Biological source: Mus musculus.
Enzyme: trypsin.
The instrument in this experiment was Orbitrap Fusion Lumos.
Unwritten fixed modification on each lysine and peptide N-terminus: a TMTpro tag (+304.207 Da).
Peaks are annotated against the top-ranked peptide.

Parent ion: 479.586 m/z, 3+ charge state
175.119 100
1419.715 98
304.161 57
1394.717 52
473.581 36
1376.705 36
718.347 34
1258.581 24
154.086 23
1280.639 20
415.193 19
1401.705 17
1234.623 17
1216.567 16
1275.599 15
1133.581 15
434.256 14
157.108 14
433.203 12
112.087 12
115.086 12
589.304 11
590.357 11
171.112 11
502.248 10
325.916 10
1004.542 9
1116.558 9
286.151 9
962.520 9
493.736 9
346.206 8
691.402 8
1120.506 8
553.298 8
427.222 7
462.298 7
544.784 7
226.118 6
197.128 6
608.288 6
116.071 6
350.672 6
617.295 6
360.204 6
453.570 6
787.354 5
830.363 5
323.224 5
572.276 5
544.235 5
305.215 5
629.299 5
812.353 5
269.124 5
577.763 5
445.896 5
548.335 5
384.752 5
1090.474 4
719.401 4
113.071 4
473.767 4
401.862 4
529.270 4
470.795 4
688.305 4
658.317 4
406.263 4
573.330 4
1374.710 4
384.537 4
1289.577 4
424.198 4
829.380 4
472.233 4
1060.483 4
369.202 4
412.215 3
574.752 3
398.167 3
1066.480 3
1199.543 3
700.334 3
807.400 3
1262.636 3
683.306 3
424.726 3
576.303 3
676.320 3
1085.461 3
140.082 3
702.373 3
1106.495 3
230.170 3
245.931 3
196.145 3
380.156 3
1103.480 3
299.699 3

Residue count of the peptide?
It contains 8 residues.

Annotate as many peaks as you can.
ion	m/z
y1	175.119
y2	304.161
y3	433.203
y4	589.304
y5	718.347
y6 2+	424.198
y7 2+	502.248
b1	434.256
b2	590.357
b3	719.401
b3 2+	360.204
b4 2+	424.726
b5	1004.542
b6	1133.581
b7	1262.636
y1-H2O	157.108
y2-H2O	286.151
y3-H2O	415.193
y4-NH3	572.276
y5-H2O	700.334
y5-H2O 2+	350.672
y6-H2O	829.380
y6-NH3	830.363
y7-NH3 2+	493.736
b2-NH3	573.330
b3-NH3	702.373
b6-NH3	1116.558
a1	406.263
a3	691.402
parent-H2O 3+	473.581
int(EERE)	544.235
imm R-NH3	112.087
cleaved tag	305.215

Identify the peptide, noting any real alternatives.
1. EREEREER, 99%

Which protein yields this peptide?
UBX domain-containing protein 1 (Ubxn1, Q922Y1), residues 108 to 115.

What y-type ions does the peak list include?
y1, y2, y3, y4, y5, y6 and y7.